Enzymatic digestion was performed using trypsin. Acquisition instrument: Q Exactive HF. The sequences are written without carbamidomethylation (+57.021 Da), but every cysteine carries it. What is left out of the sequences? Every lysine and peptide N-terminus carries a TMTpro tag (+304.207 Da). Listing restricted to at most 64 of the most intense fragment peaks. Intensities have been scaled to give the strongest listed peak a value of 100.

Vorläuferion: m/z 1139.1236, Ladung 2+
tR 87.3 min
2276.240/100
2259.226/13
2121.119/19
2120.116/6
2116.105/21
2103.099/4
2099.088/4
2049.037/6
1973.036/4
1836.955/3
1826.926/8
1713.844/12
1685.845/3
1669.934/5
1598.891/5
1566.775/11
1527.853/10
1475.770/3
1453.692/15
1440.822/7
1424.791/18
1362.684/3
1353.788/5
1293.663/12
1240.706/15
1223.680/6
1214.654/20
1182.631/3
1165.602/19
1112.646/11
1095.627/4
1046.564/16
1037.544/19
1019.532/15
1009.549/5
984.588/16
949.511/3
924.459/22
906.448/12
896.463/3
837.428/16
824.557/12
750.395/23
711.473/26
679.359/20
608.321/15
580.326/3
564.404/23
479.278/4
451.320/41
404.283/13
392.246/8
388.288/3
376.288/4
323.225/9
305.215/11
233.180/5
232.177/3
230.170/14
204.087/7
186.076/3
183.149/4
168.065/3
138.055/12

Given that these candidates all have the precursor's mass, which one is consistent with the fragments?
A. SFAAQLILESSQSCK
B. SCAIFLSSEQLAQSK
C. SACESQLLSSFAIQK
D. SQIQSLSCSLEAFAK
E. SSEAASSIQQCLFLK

E. Matches (b and y ions) = 3 for A, 3 for B, 3 for C, 3 for D and 26 for E.

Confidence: secure
Assigned peaks: y1 +K at 451.320; y2 +L at 564.404; y3 +F at 711.473; y4 +L at 824.557; y5 +C at 984.588; y6 +Q at 1112.646; y7 +Q at 1240.706; y8 +I at 1353.788; y9 +S at 1440.822; y10 +S at 1527.853; y11 +A at 1598.891; y12 +A at 1669.934; b1 +S at 392.246; b2 +S at 479.278; b3 +E at 608.321; b4 +A at 679.359; b5 +A at 750.395; b6 +S at 837.428; b7 +S at 924.459; b8 +I at 1037.544; b9 +Q at 1165.602; b10 +Q at 1293.663; b11 +C at 1453.692; b12 +L at 1566.775; b13 +F at 1713.844; b14 +L at 1826.926; y6-NH3 at 1095.627; y7-NH3 at 1223.680; b7-H2O at 906.448; b8-H2O at 1019.532; a3 at 580.326; a7 at 896.463; a8 at 1009.549; a13 at 1685.845; whole tag at 305.215